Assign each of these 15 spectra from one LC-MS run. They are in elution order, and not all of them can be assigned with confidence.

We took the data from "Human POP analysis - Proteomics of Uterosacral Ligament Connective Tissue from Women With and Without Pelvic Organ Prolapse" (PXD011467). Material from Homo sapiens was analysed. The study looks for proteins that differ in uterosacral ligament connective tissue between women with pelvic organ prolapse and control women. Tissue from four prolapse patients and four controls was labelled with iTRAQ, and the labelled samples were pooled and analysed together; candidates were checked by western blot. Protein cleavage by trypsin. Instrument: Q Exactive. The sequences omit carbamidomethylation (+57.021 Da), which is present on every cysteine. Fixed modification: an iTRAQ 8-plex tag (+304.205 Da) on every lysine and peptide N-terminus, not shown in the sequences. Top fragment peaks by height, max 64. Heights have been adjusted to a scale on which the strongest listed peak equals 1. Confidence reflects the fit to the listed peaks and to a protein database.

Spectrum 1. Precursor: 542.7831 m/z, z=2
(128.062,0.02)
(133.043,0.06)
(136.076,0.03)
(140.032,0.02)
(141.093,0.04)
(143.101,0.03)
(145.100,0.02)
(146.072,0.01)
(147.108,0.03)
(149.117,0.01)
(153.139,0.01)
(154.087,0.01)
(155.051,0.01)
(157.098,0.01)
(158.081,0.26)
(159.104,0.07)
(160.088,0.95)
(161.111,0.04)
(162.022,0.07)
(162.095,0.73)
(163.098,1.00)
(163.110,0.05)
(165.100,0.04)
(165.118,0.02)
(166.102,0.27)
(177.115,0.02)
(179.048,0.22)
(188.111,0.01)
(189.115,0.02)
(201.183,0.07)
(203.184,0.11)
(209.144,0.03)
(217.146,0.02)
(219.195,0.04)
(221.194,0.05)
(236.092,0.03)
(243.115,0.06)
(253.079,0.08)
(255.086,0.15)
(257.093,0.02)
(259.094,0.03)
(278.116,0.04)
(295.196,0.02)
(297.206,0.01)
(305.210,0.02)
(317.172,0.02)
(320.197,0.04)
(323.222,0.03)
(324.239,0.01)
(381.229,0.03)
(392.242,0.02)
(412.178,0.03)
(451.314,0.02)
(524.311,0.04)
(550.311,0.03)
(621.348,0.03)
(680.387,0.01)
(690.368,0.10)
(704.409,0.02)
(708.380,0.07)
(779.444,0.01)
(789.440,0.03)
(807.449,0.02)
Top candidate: SGTASVVC
Chance of being right: 80%
Runners-up: none close
Fragment matches: 179.05 y1, 690.37 b5-H2O, 708.38 b5, 133.04 Imm-C(cam), 278.12 y2, 621.35 b4, 550.31 b3, 789.44 b6-H2O, 807.45 b6, 305.21 cleaved tag, 392.24 b1, 680.39 a5

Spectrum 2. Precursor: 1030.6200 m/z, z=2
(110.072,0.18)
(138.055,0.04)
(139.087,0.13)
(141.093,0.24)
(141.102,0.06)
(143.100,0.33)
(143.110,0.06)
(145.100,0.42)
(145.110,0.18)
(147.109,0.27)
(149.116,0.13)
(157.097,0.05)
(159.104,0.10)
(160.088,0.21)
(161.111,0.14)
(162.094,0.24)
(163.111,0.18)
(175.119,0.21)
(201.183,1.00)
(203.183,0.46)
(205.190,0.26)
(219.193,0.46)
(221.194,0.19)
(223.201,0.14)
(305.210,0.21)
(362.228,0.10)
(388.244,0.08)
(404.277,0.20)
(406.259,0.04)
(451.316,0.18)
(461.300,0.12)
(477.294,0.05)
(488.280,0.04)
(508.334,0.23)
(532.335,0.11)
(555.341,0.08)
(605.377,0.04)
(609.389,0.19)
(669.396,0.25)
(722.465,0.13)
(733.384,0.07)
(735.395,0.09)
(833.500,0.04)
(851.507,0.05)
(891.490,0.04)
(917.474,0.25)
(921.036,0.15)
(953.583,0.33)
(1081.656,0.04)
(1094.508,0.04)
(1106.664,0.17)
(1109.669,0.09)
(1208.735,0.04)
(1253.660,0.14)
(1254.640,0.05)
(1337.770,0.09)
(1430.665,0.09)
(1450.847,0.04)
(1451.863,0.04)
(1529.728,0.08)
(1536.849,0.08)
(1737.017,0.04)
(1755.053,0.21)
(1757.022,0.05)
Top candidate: TKDGVVEITGK via the M+1 peak
Chance of being right: 90%
Runners-up: none close
Calculated monoisotopic mass: 2058.2453 Da; Bonds covered: 8 of 10
Fragment matches: 953.58 b3, 669.40 b7++, 508.33 y2, 305.21 cleaved tag, 609.39 y3, 451.32 y1, 1106.66 y8, 722.47 y4, 1109.67 b5, 1337.77 b7, 555.34 b5++, 851.51 y5, 1208.74 b6, 833.50 y5-H2O, 406.26 b1, 1450.85 b8

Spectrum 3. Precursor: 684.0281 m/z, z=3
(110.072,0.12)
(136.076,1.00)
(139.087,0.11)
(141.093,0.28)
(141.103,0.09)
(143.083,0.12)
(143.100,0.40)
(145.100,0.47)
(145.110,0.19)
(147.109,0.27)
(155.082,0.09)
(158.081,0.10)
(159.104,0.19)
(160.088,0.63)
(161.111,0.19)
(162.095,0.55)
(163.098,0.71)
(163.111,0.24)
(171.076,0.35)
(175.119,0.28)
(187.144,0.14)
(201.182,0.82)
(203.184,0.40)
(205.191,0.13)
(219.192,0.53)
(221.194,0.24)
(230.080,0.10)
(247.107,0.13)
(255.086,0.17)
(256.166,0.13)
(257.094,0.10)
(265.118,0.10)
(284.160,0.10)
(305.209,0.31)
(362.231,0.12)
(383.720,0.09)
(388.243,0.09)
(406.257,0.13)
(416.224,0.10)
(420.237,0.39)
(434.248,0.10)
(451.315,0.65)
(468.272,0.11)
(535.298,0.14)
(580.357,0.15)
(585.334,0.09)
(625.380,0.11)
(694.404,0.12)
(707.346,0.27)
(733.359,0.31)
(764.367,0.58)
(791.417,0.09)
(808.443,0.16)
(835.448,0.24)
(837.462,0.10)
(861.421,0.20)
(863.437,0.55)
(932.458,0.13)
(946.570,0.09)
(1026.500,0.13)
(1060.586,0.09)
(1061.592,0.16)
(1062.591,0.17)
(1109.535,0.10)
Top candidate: TEGDGVYTLNNEK via the M+2 peak
Chance of being right: 99%
Runners-up: none close
Calculated monoisotopic mass: 2047.0683 Da; Bonds covered: 10 of 12
Fragment matches: 136.08 Imm-Y, 451.32 y1, 764.37 b5, 863.44 b6, 305.21 cleaved tag, 707.35 b4, 808.44 y4, 580.36 y2, 535.30 b2, 406.26 b1, 1026.50 b7, 694.40 y3, 1109.54 b8-H2O, 791.42 y4-NH3

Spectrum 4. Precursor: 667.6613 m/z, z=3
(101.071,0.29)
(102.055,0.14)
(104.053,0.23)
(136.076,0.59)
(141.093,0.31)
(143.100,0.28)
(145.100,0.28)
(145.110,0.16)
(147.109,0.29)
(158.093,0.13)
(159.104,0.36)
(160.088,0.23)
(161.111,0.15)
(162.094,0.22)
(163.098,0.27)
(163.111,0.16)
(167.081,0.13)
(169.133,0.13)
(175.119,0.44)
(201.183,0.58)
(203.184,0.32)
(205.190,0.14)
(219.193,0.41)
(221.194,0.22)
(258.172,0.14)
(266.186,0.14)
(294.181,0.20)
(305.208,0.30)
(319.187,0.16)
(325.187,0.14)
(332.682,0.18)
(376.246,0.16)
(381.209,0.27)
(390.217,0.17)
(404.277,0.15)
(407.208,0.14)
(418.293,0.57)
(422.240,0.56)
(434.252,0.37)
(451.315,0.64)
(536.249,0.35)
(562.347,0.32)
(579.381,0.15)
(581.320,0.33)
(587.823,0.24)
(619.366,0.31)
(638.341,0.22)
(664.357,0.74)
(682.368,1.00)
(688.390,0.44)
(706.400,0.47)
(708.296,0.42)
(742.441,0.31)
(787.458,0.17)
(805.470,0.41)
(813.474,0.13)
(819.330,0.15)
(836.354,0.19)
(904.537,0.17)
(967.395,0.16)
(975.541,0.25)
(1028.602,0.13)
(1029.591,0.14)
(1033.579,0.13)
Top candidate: ISGGSVVEMQGDEMTR via the M+1 peak
Chance of being right: 99%
Runners-up: none close
Calculated monoisotopic mass: 1998.9657 Da; Bonds covered: 12 of 15
Fragment matches: 418.29 b1, 706.40 b5, 175.12 y1, 688.39 b5-H2O, 708.30 y6, 805.47 b6, 536.25 y4, 562.35 b3, 619.37 b4, 101.07 Imm-Q, 104.05 Imm-M, 836.35 y7, 787.46 b6-H2O, 904.54 b7, 967.40 y8, 819.33 y7-NH3, 407.21 y3, 102.06 Imm-E, 1033.58 b8, 158.09 y1-NH3

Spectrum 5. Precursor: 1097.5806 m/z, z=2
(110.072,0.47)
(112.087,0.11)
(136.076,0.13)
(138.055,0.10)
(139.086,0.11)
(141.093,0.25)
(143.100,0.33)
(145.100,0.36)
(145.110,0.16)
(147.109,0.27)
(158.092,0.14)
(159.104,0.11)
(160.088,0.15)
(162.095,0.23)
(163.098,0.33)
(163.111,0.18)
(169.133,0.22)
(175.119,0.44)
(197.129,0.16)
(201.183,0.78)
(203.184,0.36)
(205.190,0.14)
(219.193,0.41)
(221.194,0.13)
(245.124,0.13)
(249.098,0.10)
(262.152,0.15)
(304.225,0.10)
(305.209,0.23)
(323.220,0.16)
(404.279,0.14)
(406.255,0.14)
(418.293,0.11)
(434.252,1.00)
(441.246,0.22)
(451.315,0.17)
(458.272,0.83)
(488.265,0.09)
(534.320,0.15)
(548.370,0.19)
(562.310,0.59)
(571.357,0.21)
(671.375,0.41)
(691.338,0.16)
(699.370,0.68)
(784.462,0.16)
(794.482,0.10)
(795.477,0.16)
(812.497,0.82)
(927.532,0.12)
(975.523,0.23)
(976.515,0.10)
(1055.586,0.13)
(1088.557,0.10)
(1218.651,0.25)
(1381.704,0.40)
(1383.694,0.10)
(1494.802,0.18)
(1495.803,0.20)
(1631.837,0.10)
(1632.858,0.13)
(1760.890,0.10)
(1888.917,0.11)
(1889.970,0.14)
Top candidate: EQHLYYQDQLLPVSR via the M+1 peak
Chance of being right: 99%
Runners-up: none close
Calculated monoisotopic mass: 2192.1533 Da; Bonds covered: 12 of 14
Fragment matches: 434.25 b1, 458.27 y4, 812.50 y7, 699.37 b3, 562.31 b2, 110.07 Imm-H, 175.12 y1, 671.38 a3, 1381.70 y11, 1218.65 y10, 975.52 b5, 441.25 y4-NH3, 169.13 internal PV-CO, 571.36 y5, 1495.80 y12 isotope, 1494.80 y12, 691.34 b8++, 197.13 internal PV, 795.48 y7-NH3, 262.15 y2, 534.32 a2, 406.26 a1, 158.09 y1-NH3, 245.12 y2-NH3, 1055.59 y9, 136.08 Imm-Y, 927.53 y8, 112.09 Imm-R-NH3, 1631.84 y13, 1088.56 precursor-NH3++, 794.48 y7-H2O

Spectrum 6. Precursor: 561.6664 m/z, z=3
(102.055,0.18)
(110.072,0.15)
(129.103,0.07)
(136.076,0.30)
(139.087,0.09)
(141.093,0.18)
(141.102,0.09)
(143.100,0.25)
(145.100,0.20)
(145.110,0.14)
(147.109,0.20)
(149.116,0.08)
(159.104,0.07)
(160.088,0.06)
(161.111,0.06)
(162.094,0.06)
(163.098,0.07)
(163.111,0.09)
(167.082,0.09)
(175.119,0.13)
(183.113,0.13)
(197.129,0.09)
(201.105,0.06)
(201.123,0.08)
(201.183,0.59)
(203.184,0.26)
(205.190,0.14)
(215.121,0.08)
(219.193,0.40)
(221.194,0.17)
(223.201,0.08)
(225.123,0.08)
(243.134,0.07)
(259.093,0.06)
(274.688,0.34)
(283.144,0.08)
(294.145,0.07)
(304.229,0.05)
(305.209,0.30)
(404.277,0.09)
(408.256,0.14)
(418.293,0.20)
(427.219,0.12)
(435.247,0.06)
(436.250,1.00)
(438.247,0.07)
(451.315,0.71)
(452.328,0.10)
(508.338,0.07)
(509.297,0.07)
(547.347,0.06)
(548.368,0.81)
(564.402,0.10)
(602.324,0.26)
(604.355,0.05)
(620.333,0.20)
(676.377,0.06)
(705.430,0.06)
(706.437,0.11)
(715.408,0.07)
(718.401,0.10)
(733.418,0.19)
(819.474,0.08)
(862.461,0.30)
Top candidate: MPSLEISAPK via the M+2 peak
Chance of being right: 99%
Runners-up: none close
Calculated monoisotopic mass: 1679.9742 Da; Bonds covered: 7 of 9
Fragment matches: 436.25 b1, 548.37 y2, 451.32 y1, 274.69 y2++, 862.46 b5, 305.21 cleaved tag, 602.32 b3-H2O, 620.33 b3, 733.42 b4, 102.06 Imm-E, 408.26 a1, 427.22 internal PSLE, 706.44 y4, 715.41 b4-H2O

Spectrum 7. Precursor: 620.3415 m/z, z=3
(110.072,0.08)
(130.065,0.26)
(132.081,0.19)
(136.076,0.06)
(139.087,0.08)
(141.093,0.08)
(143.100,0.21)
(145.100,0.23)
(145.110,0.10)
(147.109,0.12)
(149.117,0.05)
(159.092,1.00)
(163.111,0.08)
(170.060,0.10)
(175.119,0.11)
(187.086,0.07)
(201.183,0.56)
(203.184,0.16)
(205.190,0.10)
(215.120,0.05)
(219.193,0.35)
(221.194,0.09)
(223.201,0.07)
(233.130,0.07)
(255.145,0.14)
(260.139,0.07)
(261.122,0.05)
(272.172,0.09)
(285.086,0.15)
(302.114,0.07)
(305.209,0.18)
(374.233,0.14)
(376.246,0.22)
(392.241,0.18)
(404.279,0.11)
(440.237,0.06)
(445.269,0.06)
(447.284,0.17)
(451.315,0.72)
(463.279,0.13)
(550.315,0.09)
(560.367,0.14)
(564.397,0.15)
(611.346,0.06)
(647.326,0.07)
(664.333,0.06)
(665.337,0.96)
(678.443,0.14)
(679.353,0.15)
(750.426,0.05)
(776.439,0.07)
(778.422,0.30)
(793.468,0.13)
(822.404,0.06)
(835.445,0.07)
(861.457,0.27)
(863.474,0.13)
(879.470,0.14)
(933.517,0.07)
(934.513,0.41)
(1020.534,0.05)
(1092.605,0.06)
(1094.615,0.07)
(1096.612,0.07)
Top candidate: SASDLTWDNLK via the M+1 peak
Chance of being right: 99%
Runners-up: none close
Calculated monoisotopic mass: 1857.0094 Da; Bonds covered: 10 of 10
Fragment matches: 159.09 Imm-W, 665.34 b4, 451.32 y1, 778.42 b5, 861.46 b6-H2O, 305.21 cleaved tag, 392.24 b1, 564.40 y2, 879.47 b6, 678.44 y3, 793.47 y4, 463.28 b2, 550.32 b3, 776.44 y4-NH3, 647.33 b4-H2O, 302.11 internal WD, 445.27 b2-H2O, 750.43 a5

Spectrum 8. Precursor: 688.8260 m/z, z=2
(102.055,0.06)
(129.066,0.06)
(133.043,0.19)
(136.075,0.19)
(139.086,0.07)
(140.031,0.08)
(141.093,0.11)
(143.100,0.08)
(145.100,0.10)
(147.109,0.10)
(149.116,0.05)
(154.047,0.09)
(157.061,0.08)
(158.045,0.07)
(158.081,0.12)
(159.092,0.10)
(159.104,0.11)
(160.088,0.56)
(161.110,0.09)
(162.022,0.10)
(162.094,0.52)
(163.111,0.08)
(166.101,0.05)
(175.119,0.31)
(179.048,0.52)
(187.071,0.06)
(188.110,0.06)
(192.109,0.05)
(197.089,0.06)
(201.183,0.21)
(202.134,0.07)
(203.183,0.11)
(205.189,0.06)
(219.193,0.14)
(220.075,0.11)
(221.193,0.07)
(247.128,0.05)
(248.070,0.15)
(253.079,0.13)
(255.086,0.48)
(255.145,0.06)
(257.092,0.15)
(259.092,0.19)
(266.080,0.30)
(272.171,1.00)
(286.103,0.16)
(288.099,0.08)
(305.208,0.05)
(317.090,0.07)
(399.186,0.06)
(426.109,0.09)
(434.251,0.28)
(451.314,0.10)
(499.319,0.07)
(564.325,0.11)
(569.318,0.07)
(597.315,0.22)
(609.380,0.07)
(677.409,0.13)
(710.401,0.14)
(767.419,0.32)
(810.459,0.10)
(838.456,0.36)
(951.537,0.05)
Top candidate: EYLGAICSC
Chance of being right: 99%
Runners-up: none close
Calculated monoisotopic mass: 1375.6419 Da; Error: -3.2 ppm; Bonds covered: 8 of 8
Fragment matches: 179.05 y1, 838.46 b5, 767.42 b4, 266.08 y2, 434.25 b1, 597.32 b2, 133.04 Imm-C(cam), 136.08 Imm-Y, 248.07 y2-H2O, 710.40 b3, 810.46 a5, 426.11 y3, 569.32 a2, 102.06 Imm-E, 305.21 cleaved tag, 951.54 b6

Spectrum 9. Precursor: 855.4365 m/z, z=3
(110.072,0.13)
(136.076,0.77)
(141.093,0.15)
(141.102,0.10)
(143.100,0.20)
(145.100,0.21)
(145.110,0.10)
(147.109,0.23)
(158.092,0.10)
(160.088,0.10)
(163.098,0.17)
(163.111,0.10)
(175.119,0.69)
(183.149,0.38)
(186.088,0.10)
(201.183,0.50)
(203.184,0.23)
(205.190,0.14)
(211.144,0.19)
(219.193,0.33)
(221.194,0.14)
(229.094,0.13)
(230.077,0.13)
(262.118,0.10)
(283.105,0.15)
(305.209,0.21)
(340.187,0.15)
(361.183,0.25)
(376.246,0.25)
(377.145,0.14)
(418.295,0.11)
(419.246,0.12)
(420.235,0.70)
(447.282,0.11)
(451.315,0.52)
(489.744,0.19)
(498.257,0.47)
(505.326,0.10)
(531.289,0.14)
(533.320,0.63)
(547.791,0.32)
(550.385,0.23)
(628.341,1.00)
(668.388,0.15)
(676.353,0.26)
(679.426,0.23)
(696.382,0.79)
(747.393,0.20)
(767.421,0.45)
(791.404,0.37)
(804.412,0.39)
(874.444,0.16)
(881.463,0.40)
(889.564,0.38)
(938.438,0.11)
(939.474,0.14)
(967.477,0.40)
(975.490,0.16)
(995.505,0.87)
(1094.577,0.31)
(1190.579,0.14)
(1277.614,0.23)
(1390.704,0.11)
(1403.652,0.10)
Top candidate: AANDAGYFNDEMAPIEVK via the M+1 peak
Chance of being right: 95%
Runners-up: none close
Calculated monoisotopic mass: 2562.2886 Da; Bonds covered: 10 of 17
Fragment matches: 136.08 Imm-Y, 451.32 y1, 967.48 b7, 804.41 b6, 889.56 y5, 676.35 b4, 376.25 b1, 550.39 y2, 679.43 y3, 305.21 cleaved tag, 747.39 b5, 340.19 internal PIE, 377.15 internal FND, 939.47 a7, 447.28 b2

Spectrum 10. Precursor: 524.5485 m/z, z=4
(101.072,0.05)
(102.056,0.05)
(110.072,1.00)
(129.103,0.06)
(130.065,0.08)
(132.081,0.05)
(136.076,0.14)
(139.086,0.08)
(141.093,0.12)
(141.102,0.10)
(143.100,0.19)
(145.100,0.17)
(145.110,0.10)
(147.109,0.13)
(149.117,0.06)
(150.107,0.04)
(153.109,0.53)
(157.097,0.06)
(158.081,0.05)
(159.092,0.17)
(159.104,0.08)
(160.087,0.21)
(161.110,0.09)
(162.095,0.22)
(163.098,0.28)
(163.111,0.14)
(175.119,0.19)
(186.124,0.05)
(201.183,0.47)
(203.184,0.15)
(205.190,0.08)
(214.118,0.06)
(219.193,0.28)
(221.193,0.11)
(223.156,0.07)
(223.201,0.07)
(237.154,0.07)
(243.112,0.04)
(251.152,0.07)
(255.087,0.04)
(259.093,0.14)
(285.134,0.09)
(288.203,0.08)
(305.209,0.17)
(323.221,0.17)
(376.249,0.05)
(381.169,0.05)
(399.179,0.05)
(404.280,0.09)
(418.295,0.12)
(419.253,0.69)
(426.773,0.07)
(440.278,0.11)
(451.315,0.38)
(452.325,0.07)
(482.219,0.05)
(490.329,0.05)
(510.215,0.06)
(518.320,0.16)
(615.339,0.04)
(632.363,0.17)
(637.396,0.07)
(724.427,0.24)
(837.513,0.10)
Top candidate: NVNVQNFHISWK via the M+1 peak
Chance of being right: 95%
Runners-up: none close
Calculated monoisotopic mass: 2093.1632 Da; Bonds covered: 7 of 11
Fragment matches: 110.07 Imm-H, 419.25 b1, 451.32 y1, 724.43 y3, 159.09 Imm-W, 632.36 b3, 305.21 cleaved tag, 518.32 b2, 837.51 y4, 637.40 y2, 101.07 Imm-Q, 490.33 a2, 615.34 b3-NH3

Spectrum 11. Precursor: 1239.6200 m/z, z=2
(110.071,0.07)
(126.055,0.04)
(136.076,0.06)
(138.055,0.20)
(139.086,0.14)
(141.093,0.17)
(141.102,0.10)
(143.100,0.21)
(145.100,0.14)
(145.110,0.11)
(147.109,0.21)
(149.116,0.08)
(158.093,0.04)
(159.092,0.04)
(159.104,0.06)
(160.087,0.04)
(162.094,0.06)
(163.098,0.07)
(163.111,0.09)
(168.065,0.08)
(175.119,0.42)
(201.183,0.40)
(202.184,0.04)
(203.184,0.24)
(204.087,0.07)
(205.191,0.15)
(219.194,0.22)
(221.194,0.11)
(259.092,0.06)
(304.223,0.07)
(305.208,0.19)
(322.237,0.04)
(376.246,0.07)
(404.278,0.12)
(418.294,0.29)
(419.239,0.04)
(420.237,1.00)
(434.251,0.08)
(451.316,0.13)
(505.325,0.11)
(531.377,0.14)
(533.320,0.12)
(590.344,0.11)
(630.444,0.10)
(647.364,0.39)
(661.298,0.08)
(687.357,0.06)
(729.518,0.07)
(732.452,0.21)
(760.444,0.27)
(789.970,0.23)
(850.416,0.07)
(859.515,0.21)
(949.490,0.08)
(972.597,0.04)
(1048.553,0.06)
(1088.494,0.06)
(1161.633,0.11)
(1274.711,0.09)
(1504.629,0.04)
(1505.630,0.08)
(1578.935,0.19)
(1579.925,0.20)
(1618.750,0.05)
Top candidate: DLGGIVLANACGPCIGQWDR via the M+2 peak
Chance of being right: 98%
Runners-up: none close
Calculated monoisotopic mass: 2475.2306 Da; Bonds covered: 10 of 19
Fragment matches: 420.24 b1, 175.12 y1, 647.36 b4, 760.44 b5, 732.45 a5, 859.52 b6, 305.21 cleaved tag, 533.32 b2, 590.34 b3, 505.33 a2, 661.30 y5, 1505.63 y13 isotope, 1088.49 y9, 972.60 b7, 159.09 Imm-W, 1504.63 y13, 158.09 y1-NH3

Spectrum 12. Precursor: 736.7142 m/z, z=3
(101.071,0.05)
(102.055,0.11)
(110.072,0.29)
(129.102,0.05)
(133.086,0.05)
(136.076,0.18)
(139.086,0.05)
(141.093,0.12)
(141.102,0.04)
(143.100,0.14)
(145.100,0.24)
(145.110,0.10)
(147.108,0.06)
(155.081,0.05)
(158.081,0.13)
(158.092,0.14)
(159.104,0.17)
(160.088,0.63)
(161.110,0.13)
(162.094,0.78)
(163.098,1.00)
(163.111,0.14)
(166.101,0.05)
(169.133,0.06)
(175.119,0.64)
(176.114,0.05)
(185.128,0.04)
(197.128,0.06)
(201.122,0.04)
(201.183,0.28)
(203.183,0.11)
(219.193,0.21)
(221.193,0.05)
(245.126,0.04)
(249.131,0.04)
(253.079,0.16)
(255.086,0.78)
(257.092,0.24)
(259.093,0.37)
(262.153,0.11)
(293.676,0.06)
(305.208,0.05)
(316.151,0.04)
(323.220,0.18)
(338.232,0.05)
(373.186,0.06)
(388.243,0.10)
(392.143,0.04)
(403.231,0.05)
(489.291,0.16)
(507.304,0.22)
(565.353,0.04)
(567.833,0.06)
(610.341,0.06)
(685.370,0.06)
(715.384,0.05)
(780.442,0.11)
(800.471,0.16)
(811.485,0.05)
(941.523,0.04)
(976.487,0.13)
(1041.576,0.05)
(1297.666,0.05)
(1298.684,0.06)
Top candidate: TTPPVLDSDGSFFLYSR via the M+2 peak
Chance of being right: 85%
Runners-up: none close
Calculated monoisotopic mass: 2205.1261 Da; Bonds covered: 6 of 16
Fragment matches: 175.12 y1, 507.30 b2, 136.08 Imm-Y, 800.47 b5, 489.29 b2-H2O, 158.09 y1-NH3, 976.49 y8, 262.15 y2, 685.37 y5, 245.13 y2-NH3

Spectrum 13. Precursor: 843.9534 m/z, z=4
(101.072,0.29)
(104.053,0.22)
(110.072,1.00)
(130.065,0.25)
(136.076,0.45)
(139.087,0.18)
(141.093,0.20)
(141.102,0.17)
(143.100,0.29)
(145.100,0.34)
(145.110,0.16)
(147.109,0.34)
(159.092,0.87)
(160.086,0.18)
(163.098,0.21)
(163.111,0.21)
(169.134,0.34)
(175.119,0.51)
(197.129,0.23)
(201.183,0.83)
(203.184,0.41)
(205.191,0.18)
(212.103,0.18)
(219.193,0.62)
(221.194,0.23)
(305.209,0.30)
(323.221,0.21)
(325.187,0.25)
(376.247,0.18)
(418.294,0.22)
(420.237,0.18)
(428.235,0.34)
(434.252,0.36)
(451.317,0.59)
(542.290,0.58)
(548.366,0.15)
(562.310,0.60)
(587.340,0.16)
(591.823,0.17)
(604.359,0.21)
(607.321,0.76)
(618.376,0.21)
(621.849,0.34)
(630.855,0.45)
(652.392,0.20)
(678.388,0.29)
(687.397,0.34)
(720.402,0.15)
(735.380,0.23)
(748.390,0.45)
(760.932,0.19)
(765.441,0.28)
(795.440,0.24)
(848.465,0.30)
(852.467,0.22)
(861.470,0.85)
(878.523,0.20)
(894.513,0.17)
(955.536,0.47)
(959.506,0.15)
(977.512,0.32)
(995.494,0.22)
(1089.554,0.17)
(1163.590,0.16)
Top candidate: EQWLNNMQIPEKLEDLEVIQHR via the M+2 peak
Chance of being right: 80%
Runners-up: EQWLNNMQ(deam)IPEKLEDLEVIQHR via the M+1 peak (prob. 5%)
The 1 Da shift has two readings: isotope or deamidation.
Fragment matches, taking the likeliest candidate: 110.07 Imm-H, 159.09 Imm-W, 861.47 b4, 562.31 b2, 175.12 y1, 955.54 y13++, 748.39 b3, 434.25 b1, 305.21 cleaved tag, 101.07 Imm-Q, 104.05 Imm-M, 652.39 y5, 894.51 y7, 1089.55 b6, 720.40 a3

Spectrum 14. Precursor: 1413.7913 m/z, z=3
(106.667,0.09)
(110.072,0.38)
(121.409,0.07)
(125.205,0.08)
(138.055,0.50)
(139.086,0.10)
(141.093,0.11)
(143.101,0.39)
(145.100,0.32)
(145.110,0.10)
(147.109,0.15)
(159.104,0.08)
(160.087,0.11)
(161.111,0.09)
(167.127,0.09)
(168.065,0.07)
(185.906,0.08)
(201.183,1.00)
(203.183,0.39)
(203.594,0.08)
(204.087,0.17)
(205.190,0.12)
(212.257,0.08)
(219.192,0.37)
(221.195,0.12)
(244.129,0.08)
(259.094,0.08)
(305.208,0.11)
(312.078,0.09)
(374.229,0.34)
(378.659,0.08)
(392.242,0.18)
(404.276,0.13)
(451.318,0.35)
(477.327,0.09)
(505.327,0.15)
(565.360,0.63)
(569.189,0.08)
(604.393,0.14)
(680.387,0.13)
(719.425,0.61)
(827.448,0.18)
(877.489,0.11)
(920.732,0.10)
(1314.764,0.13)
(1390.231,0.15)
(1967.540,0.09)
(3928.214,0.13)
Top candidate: SIVDYKPNLDLLEQQHQLIQEALIFDNK via the M+2 peak
Chance of being right: 80%
Runners-up: none close
Fragment matches: 565.36 y2, 719.43 b4, 110.07 Imm-H, 451.32 y1, 827.45 y4, 392.24 b1, 505.33 b2, 604.39 b3, 1314.76 b6, 680.39 y3, 877.49 b10++, 305.21 cleaved tag, 477.33 a2

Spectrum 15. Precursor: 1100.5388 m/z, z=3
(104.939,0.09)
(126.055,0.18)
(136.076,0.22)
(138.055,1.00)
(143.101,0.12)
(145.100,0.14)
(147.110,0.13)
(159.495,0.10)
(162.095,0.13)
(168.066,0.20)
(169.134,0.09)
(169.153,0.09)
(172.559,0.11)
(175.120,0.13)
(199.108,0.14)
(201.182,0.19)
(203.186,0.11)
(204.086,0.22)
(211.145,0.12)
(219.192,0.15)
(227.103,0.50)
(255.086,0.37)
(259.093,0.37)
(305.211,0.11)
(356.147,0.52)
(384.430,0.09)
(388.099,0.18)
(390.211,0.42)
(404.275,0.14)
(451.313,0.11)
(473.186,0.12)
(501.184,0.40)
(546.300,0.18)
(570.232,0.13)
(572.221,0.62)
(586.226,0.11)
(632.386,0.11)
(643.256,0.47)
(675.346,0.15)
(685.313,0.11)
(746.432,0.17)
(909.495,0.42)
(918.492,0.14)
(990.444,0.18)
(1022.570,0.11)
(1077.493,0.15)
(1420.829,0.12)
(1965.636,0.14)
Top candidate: VLDNYLTSPLPEEVDETSAEDEGVSQR via the M+3 peak
Chance of being right: 90%
Runners-up: none close
Calculated monoisotopic mass: 3295.5886 Da; Bonds covered: 11 of 26
Fragment matches: 356.15 internal PEE, 909.50 b5, 390.21 y3, 136.08 Imm-Y, 990.44 y9, 546.30 y5, 746.43 b4, 675.35 y6, 1077.49 y10, 404.28 b1, 175.12 y1, 473.19 internal EEVD, 632.39 b3, 1022.57 b6, 305.21 cleaved tag